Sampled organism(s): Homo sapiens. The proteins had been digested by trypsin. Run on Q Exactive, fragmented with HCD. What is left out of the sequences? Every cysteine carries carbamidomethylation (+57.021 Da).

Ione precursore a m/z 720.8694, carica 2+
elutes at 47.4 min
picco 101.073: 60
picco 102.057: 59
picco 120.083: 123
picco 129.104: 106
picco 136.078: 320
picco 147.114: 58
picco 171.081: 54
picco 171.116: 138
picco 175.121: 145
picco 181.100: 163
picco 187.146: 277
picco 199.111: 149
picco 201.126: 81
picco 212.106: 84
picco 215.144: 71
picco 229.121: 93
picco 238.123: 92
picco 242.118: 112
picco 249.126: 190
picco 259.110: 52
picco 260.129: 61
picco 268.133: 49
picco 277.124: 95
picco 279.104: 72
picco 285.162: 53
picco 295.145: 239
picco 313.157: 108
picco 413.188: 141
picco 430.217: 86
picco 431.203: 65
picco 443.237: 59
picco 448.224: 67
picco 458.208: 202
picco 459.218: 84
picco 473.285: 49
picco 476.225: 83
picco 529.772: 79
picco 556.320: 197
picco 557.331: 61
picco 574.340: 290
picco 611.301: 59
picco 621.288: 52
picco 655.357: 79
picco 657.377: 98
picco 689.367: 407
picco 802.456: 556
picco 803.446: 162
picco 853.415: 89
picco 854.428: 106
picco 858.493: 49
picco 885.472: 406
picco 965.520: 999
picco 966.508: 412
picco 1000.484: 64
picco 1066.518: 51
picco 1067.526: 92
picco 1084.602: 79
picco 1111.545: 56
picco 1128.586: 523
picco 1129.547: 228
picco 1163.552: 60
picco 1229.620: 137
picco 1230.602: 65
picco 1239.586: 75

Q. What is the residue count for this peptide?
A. 13 residues long.

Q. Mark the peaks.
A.
175.121,y1
473.285,y4
574.340,y5
689.367,y6
802.456,y7
965.520,y8
1128.586,y9
1229.620,y10
212.106,b3
313.157,b4
476.225,b5
1111.545,y9-NH3
295.145,b4-H2O
458.208,b5-H2O
285.162,a4
448.224,a5
171.116,internal-PT-CO
181.100,internal-PT-H2O
199.111,internal-PT
201.126,internal-ID-CO
229.121,internal-ID
136.078,immonium Y

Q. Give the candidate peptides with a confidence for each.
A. GGPTYYIDTNALR [firm, 99%]